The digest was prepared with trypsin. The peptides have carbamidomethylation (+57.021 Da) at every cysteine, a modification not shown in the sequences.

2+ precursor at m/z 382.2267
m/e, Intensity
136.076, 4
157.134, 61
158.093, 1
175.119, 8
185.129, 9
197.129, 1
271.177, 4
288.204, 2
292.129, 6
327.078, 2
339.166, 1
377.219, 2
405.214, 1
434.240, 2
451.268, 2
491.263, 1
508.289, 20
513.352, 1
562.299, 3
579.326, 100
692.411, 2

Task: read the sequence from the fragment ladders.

Charge 2+ and m/z 382.2267 put the neutral mass of the precursor at 762.439 Da.

The y ladder begins at 19.018 (water plus a proton) and is read from the C-terminus:
y1 175.119: +156.101 = R
y2 288.204: +113.085 = L/I
y3 451.268: +163.064 = Y
y4 508.289: +57.021 = G
y5 579.326: +71.037 = A
y6 692.411: +113.085 = L/I
Last y -> MH+ (whole peptide): 71.04 = A

Match = AIAGYLR, mass (calc.) = 762.439 Da. Note that the steps do not separate L from I.

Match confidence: 0.99
Explained peaks:
136.076	immonium Y
157.134	a2
158.093	y1-NH3
175.119	y1
185.129	b2
271.177	y2-NH3
288.204	y2
292.129	internal AGY
405.214	internal IAGY
434.240	y3-NH3
451.268	y3
491.263	y4-NH3
508.289	y4
562.299	y5-NH3
579.326	y5
692.411	y6